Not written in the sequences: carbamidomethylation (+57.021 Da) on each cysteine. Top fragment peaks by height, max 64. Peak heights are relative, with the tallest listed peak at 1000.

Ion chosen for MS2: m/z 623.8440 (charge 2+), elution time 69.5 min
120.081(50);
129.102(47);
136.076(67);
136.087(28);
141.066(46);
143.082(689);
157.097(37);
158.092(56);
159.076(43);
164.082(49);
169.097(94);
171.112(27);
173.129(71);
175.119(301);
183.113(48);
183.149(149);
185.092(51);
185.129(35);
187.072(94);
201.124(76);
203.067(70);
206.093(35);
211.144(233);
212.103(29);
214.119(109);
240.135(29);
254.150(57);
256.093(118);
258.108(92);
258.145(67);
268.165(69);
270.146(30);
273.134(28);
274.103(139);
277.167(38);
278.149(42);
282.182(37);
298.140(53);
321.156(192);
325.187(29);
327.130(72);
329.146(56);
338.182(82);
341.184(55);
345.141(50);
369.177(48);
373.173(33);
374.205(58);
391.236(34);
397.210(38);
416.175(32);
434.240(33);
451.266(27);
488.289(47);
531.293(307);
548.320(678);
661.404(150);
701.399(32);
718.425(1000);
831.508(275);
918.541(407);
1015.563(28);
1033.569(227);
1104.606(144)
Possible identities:
1) AAADSLGLPLYR (confidence 0.99)
PTMs: none; Formula: C56H91N15O17; Error: +1.4 ppm; Explained intensity: 85%; Bond coverage: 10 of 11; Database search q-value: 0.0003; Protein: Enolase (eno, Q73P50); Residues: 121-132; Neutral mass: 1245.673 Da
Peak annotations: {"136.076": "Imm-Y", "143.082": "b2", "158.092": "y1-NH3", "159.076": "int(AD-CO)", "171.112": "int(LG)", "173.129": "int(SL-CO)", "175.119": "y1", "183.113": "int(SL-H2O)", "183.149": "int(LP-CO)", "187.072": "int(AD)", "201.124": "int(SL)", "203.067": "int(DS)", "211.144": "int(LP)", "214.119": "b3", "240.135": "int(SLG-H2O)", "256.093": "int(ADS-H2O)", "258.108": "int(AAD)", "258.145": "int(SLG)", "268.165": "int(GLP)", "274.103": "int(ADS)", "321.156": "y2-NH3", "329.146": "b4", "338.182": "y2", "345.141": "int(AADS)", "373.173": "int(DSLG)", "374.205": "int(PLY)", "416.175": "b5", "434.240": "y3-NH3", "451.266": "y3", "531.293": "y4-NH3", "548.320": "y4", "661.404": "y5", "701.399": "y6-NH3", "718.425": "y6", "831.508": "y7", "918.541": "y8", "1015.563": "y9-H2O", "1033.569": "y9", "1104.606": "y10"}

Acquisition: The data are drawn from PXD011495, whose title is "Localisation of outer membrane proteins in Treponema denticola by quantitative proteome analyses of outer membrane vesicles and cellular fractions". Derived from Treponema denticola ATCC 35405. The sample: strain: ATCC 35405. Digestion enzyme: trypsin. The peptide ions were fragmented by HCD; the mass spectrometer was Q Exactive.